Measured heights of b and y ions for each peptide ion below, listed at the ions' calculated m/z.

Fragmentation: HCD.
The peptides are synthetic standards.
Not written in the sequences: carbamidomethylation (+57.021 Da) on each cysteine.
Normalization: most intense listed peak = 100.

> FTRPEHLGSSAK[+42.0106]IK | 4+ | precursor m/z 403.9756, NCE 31
147.113 / 50.0% (y1),
215.655 / 4.0% (y3++),
260.197 / 50.0% (y2),
313.500 / 3.0% (b8+++),
384.693 / 89.0% (b6++),
405.224 / 10.0% (b3),
430.302 / 100.0% (y3),
441.235 / 34.0% (b7++),
469.746 / 67.0% (b8++),
489.276 / 12.0% (y13+++),
501.340 / 37.0% (y4),
513.262 / 30.0% (b9++),
556.778 / 10.0% (b10++),
588.372 / 11.0% (y5),
592.296 / 4.0% (b11++),
631.320 / 29.0% (b5),
675.404 / 10.0% (y6),
732.425 / 21.0% (y7),
768.379 / 71.0% (b6),
881.463 / 7.0% (b7),
938.484 / 4.0% (b8)

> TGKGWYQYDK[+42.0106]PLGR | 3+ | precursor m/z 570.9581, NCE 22
175.119 / 2.0% (y1),
221.642 / 25.0% (y4++),
232.140 / 9.0% (y2),
287.171 / 3.0% (b3),
306.695 / 9.0% (y5++),
345.224 / 5.0% (y3),
347.171 / 4.0% (b6++),
364.208 / 10.0% (y6++),
411.201 / 31.0% (b7++),
442.277 / 100.0% (y4),
445.740 / 25.0% (y7++),
492.732 / 10.0% (b8++),
509.769 / 7.0% (y8++),
530.272 / 13.0% (b5),
550.246 / 16.0% (b9++),
591.301 / 7.0% (y9++),
612.383 / 31.0% (y5),
635.299 / 26.0% (b10++),
693.336 / 24.0% (b6),
727.410 / 52.0% (y6),
740.367 / 3.0% (b12++),
776.899 / 3.0% (y12++),
805.410 / 3.0% (y13++),
821.394 / 29.0% (b7),
890.473 / 51.0% (y7),
984.457 / 6.0% (b8),
1018.532 / 2.0% (y8),
1099.484 / 8.0% (b9),
1269.590 / 6.0% (b10)

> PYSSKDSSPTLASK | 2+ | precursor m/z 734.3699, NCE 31
147.113 / 33.3% (y1),
234.145 / 77.8% (y2),
261.123 / 77.8% (b2),
305.182 / 66.7% (y3),
348.155 / 55.6% (b3),
418.266 / 22.2% (y4),
435.187 / 11.1% (b4),
563.282 / 33.3% (b5),
604.312 / 100.0% (y12++),
616.366 / 44.4% (y6),
617.801 / 11.1% (b12++),
678.309 / 22.2% (b6),
685.844 / 77.8% (y13++),
703.398 / 22.2% (y7),
790.430 / 55.6% (y8),
852.373 / 22.2% (b8),
905.457 / 100.0% (y9),
1033.552 / 33.3% (y10),
1050.474 / 11.1% (b10),
1120.584 / 44.4% (y11),
1163.558 / 22.2% (b11),
1207.616 / 100.0% (y12),
1234.595 / 33.3% (b12),
1370.680 / 11.1% (y13)

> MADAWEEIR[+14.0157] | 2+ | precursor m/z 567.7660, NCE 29
189.135 / 9.0% (y1),
203.085 / 30.0% (b2),
302.219 / 8.0% (y2),
318.112 / 47.0% (b3),
373.695 / 6.0% (y5++),
389.149 / 13.0% (b4),
431.261 / 15.0% (y3),
560.304 / 60.0% (y4),
575.228 / 4.0% (b5),
746.383 / 84.0% (y5),
817.420 / 41.0% (y6),
932.447 / 100.0% (y7),
1003.484 / 46.0% (y8)

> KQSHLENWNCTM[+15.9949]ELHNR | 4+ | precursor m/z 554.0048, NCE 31
175.119 / 23.8% (y1),
213.614 / 21.4% (y3++),
241.130 / 11.9% (b4++),
257.161 / 2.4% (b2),
270.156 / 14.3% (y4++),
289.162 / 50.0% (y2),
297.672 / 9.5% (b5++),
344.193 / 2.4% (b3),
362.193 / 28.6% (b6++),
408.195 / 9.5% (y6++),
419.214 / 21.4% (b7++),
426.221 / 100.0% (y3),
433.196 / 4.8% (b10+++),
458.719 / 16.7% (y7++),
459.533 / 2.4% (y10+++),
481.252 / 76.2% (b4),
512.254 / 16.7% (b8++),
538.734 / 42.8% (y8++),
539.305 / 47.6% (y4),
569.275 / 26.2% (b9++),
594.336 / 14.3% (b5),
595.756 / 47.6% (y9++),
623.942 / 4.8% (y14+++),
642.286 / 4.8% (b15+++),
649.291 / 73.8% (b10++),
652.953 / 2.4% (y15+++),
668.347 / 57.1% (y5),
688.795 / 16.7% (y10++),
699.815 / 4.8% (b11++),
723.378 / 11.9% (b6),
745.817 / 19.0% (y11++),
773.332 / 4.8% (b12++),
810.338 / 7.1% (y12++),
815.383 / 23.8% (y6),
837.421 / 16.7% (b7),
837.854 / 2.4% (b13++),
916.431 / 14.3% (y7),
1023.501 / 2.4% (b8),
1076.461 / 7.1% (y8),
1137.544 / 2.4% (b9),
1190.504 / 7.1% (y9)

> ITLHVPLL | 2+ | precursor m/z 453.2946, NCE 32
132.102 / 62.0% (y1),
215.139 / 8.0% (b2),
245.186 / 11.0% (y2),
282.679 / 8.0% (b5++),
331.205 / 5.0% (b6++),
342.239 / 15.0% (y3),
441.307 / 5.0% (y4),
465.282 / 49.0% (b4),
564.350 / 100.0% (b5),
661.403 / 26.0% (b6),
691.450 / 3.0% (y6),
774.487 / 19.0% (b7),
792.498 / 5.0% (y7)

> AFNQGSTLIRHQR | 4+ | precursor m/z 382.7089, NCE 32
175.119 / 100.0% (y1),
219.113 / 21.0% (b2),
220.622 / 7.0% (y3++),
298.672 / 18.0% (y4++),
303.178 / 19.0% (y2),
333.156 / 7.0% (b3),
355.214 / 60.0% (y5++),
409.219 / 11.0% (b11+++),
411.756 / 70.0% (y6++),
440.236 / 32.0% (y3),
462.280 / 85.0% (y7++),
505.796 / 53.0% (y8++),
534.307 / 54.0% (y9++),
596.338 / 12.0% (y4),
598.336 / 12.0% (y10++),
655.358 / 7.0% (y11++),
709.422 / 10.0% (y5)

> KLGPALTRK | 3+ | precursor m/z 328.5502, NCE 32
147.113 / 8.1% (y1),
202.634 / 3.0% (y3++),
242.186 / 4.0% (b2),
259.176 / 3.0% (y4++),
299.208 / 35.4% (b3),
303.214 / 10.1% (y2),
343.221 / 31.3% (y6++),
371.732 / 19.2% (y7++),
396.261 / 8.1% (b4),
404.262 / 100.0% (y3),
428.274 / 4.0% (y8++),
467.298 / 13.1% (b5),
517.346 / 71.7% (y4),
588.383 / 81.8% (y5),
685.436 / 11.1% (y6),
742.457 / 18.2% (y7)

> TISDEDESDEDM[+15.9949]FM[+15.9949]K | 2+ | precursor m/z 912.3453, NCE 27
147.113 / 12.0% (y1),
215.139 / 88.0% (b2),
294.148 / 18.0% (y2),
302.171 / 21.0% (b3),
417.198 / 13.0% (b4),
441.217 / 21.0% (y3),
546.241 / 10.0% (b5),
588.252 / 22.0% (y4),
639.729 / 1.0% (y10++),
661.268 / 12.0% (b6),
703.279 / 26.0% (y5),
704.250 / 6.0% (y11++),
790.310 / 6.0% (b7),
805.279 / 34.0% (y13++),
832.322 / 25.0% (y6),
861.821 / 6.0% (y14++),
947.349 / 38.0% (y7),
992.369 / 1.0% (b9),
1034.380 / 86.0% (y8),
1163.423 / 40.0% (y9),
1236.439 / 2.0% (b11),
1278.450 / 58.0% (y10),
1407.493 / 21.0% (y11),
1522.520 / 23.0% (y12),
1609.552 / 100.0% (y13)

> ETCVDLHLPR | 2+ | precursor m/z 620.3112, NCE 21
175.119 / 5.0% (y1),
231.098 / 15.0% (b2),
272.172 / 100.0% (y2),
385.256 / 52.0% (y3),
391.128 / 15.0% (b3),
490.197 / 15.0% (b4),
505.266 / 86.0% (y8++),
522.315 / 33.0% (y4),
555.790 / 28.0% (y9++),
605.224 / 24.0% (b5),
635.399 / 34.0% (y5),
718.308 / 11.0% (b6),
750.426 / 64.0% (y6),
849.494 / 27.0% (y7),
855.367 / 30.0% (b7),
968.451 / 52.0% (b8),
1009.525 / 23.0% (y8)

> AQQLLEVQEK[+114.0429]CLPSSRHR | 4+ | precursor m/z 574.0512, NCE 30
175.119 / 13.0% (y1),
200.103 / 60.0% (b2),
312.178 / 2.0% (y2),
328.162 / 17.0% (b3),
370.202 / 19.0% (y6++),
426.744 / 5.0% (y7++),
441.246 / 7.0% (b4),
504.588 / 5.0% (y11+++),
506.759 / 24.0% (y8++),
537.611 / 23.0% (y12+++),
554.330 / 3.0% (b5),
580.625 / 13.0% (y13+++),
618.320 / 31.0% (y14+++),
627.828 / 27.0% (y9++),
656.014 / 12.0% (y15+++),
692.349 / 62.0% (y10++),
698.701 / 5.0% (y16+++),
756.378 / 89.0% (y11++),
805.913 / 86.0% (y12++),
870.434 / 100.0% (y13++),
926.976 / 77.0% (y14++),
983.518 / 15.0% (y15++)